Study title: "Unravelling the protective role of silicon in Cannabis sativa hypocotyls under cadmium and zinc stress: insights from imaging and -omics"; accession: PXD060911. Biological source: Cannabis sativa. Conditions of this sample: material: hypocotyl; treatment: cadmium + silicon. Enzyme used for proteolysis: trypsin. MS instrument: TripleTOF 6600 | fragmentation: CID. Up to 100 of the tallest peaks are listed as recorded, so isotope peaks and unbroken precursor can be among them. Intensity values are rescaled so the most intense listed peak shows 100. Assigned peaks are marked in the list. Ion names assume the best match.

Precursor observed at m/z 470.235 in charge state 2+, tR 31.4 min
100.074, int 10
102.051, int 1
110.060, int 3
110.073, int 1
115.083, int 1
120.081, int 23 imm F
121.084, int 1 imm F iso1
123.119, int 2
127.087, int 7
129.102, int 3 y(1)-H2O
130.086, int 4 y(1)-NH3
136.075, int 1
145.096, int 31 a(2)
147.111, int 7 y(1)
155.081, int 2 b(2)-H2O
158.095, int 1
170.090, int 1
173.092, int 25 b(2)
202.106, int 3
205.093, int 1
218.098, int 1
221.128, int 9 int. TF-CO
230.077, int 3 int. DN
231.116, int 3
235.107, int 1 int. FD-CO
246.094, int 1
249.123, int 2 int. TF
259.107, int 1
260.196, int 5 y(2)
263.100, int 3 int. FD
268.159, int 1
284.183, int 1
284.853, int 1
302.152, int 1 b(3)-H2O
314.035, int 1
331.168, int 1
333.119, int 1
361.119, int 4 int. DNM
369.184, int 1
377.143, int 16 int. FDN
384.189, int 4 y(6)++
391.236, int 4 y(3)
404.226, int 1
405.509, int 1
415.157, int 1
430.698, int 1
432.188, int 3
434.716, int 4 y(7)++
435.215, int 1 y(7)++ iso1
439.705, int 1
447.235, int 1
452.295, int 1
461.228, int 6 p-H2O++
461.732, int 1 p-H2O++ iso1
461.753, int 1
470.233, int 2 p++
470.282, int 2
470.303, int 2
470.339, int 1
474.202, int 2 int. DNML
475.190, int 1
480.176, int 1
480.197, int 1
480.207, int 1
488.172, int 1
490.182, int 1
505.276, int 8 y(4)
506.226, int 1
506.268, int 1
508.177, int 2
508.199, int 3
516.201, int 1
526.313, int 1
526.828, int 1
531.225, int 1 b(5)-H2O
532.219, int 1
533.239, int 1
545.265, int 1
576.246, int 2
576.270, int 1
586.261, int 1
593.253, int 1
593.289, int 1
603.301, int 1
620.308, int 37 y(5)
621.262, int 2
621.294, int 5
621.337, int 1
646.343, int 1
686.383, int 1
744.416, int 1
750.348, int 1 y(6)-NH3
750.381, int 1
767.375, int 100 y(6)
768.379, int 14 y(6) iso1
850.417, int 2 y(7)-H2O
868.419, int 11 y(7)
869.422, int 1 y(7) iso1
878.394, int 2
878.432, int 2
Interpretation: ATFDNMLK (0.99)
Mods: none
Calculated mass: 938.4532 Da
Explained intensity: 79%
Cleavages seen: 7 of 7
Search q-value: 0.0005
Order taken from the database: none